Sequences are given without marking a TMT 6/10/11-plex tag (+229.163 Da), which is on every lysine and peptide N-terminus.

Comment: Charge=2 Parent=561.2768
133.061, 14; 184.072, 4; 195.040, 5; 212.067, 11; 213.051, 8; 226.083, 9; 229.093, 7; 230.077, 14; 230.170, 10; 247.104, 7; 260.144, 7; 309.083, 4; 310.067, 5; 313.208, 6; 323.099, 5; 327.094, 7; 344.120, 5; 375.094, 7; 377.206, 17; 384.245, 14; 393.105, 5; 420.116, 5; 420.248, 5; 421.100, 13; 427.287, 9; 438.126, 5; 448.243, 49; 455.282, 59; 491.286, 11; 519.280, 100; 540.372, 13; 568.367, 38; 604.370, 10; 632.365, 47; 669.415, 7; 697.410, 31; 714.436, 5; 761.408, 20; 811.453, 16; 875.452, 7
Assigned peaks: {"133.061": "y1 +N", "247.104": "y2 +N", "377.206": "b1 +M(ox)", "448.243": "b2 +A", "519.280": "b3 +A", "632.365": "b4 +I", "761.408": "b5 +E", "875.452": "b6 +N", "229.093": "y2-H2O", "230.077": "y2-NH3", "344.120": "y3-NH3", "384.245": "b2-CH4SO", "455.282": "b3-CH4SO", "568.367": "b4-CH4SO", "697.410": "b5-CH4SO", "811.453": "b6-CH4SO", "420.248": "a2", "491.286": "a3", "604.370": "a4", "230.170": "cleaved tag"}
Putative peptide: M(ox)AAIENNN, probability 0.99
Molecular formula: C42[13C]4H77N12[15N]O17S | Precursor error: +0.4 ppm | Share of listed intensity explained: 77% | Bond coverage: 7 of 7 | Residues the ladder does not order: none

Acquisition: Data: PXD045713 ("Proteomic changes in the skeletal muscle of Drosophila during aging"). Species of origin: Drosophila melanogaster. Conditions of this sample: run type: fraction series; strain: w1118; material: thorax (skeletal muscle), male; mixed conditions: age 1 week and 8 weeks; fraction: 13. Proteins were cut into peptides with trypsin. Instrument: Orbitrap Fusion (fragmentation by HCD).